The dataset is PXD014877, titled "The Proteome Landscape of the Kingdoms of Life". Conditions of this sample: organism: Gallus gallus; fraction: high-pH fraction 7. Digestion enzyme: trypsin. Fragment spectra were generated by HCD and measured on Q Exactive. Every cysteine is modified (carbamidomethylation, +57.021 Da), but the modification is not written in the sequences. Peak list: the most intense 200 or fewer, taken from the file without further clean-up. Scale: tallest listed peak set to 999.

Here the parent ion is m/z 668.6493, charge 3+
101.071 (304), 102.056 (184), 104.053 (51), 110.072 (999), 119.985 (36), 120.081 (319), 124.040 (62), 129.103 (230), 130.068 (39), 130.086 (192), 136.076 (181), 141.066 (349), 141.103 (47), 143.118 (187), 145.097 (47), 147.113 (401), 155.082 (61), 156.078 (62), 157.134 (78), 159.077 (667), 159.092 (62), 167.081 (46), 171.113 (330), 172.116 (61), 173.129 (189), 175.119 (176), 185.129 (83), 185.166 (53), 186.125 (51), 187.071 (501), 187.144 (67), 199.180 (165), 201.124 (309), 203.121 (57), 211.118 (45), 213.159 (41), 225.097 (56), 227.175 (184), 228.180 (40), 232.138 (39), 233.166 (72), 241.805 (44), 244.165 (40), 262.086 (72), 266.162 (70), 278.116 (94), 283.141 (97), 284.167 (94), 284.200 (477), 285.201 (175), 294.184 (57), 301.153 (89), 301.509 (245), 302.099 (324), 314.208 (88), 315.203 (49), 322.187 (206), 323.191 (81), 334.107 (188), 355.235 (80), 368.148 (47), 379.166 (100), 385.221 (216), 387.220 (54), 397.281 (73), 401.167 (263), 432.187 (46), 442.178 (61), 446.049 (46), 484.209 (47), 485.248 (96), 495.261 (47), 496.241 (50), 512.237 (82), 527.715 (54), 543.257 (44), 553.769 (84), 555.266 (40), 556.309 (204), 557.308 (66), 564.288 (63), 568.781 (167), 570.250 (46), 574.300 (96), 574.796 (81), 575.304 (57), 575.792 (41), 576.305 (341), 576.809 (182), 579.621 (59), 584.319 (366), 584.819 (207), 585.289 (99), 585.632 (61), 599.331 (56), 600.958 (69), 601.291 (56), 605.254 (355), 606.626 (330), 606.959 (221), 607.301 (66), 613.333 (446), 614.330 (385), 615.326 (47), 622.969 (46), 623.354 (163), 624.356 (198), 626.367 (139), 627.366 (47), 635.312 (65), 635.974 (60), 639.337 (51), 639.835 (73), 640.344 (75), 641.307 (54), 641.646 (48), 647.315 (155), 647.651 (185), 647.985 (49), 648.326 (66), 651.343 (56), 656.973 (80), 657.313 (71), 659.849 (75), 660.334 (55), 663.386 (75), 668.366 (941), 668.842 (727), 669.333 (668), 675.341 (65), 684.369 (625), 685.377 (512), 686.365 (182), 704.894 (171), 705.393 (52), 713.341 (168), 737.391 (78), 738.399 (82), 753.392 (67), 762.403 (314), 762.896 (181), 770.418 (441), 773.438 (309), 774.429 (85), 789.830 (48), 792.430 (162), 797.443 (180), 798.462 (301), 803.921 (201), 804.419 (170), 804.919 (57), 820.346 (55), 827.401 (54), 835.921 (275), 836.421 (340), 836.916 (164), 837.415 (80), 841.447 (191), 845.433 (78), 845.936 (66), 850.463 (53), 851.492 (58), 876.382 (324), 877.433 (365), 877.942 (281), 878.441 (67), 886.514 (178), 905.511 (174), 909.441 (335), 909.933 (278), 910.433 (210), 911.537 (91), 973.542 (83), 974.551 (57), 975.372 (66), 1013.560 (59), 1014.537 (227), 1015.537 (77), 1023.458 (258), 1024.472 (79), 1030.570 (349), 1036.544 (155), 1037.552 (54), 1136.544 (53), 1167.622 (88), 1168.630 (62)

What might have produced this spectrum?
1. GEM[Oxidation]M[Oxidation]DLQHGSLFLQTHK	near certain, 99%

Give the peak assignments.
{"147.113": "y1+", "284.167": "y2+", "385.221": "y3+", "626.367": "y5+", "773.438": "y6+", "387.220": "y6++", "886.514": "y7+", "973.542": "y8+", "1030.570": "y9+", "1167.622": "y10+", "584.319": "y10++", "704.894": "y12++", "762.403": "y13++", "835.921": "y14++", "909.441": "y15++", "606.626": "y15+++", "187.071": "b2+", "334.107": "b3+", "129.103": "y1-H2O+", "130.086": "y1-NH3+", "266.162": "y2-H2O+", "495.261": "y4-H2O+", "639.337": "y11-H2O++", "639.835": "y11-NH3++", "753.392": "y13-H2O++", "803.921": "y14-CH4SO++", "827.401": "y14-NH3++", "159.077": "a2+", "647.315": "precursor-CH4SO+++", "101.071": "imm(Q)", "102.056": "imm(E)", "104.053": "imm(M)", "110.072": "imm(H)", "120.081": "imm(F)", "584.819": "y10++ iso1", "606.959": "y15+++ iso1", "627.366": "y5+ iso1", "647.651": "precursor-CH4SO+++ iso1", "647.985": "precursor-CH4SO+++ iso2", "705.393": "y12++ iso1", "804.419": "y14-CH4SO++ iso1", "804.919": "y14-CH4SO++ iso2", "836.421": "y14++ iso1", "836.916": "y14++ iso2", "837.415": "y14++ iso3", "974.551": "y8+ iso1", "1168.630": "y10+ iso1"}